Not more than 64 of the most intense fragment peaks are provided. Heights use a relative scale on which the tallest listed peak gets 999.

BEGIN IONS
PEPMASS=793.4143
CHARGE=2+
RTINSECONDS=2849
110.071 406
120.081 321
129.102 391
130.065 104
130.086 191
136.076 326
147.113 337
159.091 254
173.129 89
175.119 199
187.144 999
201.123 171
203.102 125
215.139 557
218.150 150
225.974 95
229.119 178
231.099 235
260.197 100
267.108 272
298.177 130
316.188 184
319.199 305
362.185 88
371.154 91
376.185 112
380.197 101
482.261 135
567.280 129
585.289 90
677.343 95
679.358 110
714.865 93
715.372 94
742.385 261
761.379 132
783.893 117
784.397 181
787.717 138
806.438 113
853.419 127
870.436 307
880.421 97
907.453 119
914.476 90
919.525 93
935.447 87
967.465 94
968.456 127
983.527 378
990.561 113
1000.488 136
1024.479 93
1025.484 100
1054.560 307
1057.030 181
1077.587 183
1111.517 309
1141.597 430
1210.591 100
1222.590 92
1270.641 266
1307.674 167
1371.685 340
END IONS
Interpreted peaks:
- 187.144: a(2)
- 215.139: b(2)
- 1141.597: y(10)
- 129.102: y(1)-H2O
- 983.527: y(8)
- 1371.685: y(12)
- 147.113: y(1)
- 136.076: imm. Y
- 870.436: y(7)
- 1054.560: y(9)
- 319.199: y(3)
- 1270.641: y(11)
- 742.385: y(6)
- 231.099: internal TE
- 130.086: y(1)-NH3
- 316.188: b(3)
- 784.397: p-H2O^2
- 201.123: y(2)-NH3
- 218.150: y(2)
- 482.261: y(4)
- 298.177: b(3)-H2O
- 853.419: y(7)-NH3
- 203.102: internal TE-CO
- 990.561: y(9)-CH4SO
- 806.438: y(7)-CH4SO
- 677.343: y(12)-H2O^2
- 919.525: y(8)-CH4SO
- 585.289: b(6)-H2O
Top candidate: TLTESALQM[Oxidation]LYTAK 0.99
Modifications: oxidation on M9 | Elemental formula: C69H116N16O24S | Matched intensity: 59% | Bonds covered: 11 of 13 | Order taken from the database: T1-L2, M9-L10
Probable second peptide in the scan: EVFVSGSFNNWATK (2+, m/z 793.39): b(2) 229.119, b(3) 376.185, y(8) 967.465, y(10) 1111.517, y(11) 1210.591

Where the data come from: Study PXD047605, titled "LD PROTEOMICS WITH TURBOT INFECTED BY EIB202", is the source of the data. The sample was obtained from Scophthalmus maximus. Digest: trypsin. Measured on Q Exactive HF (HCD).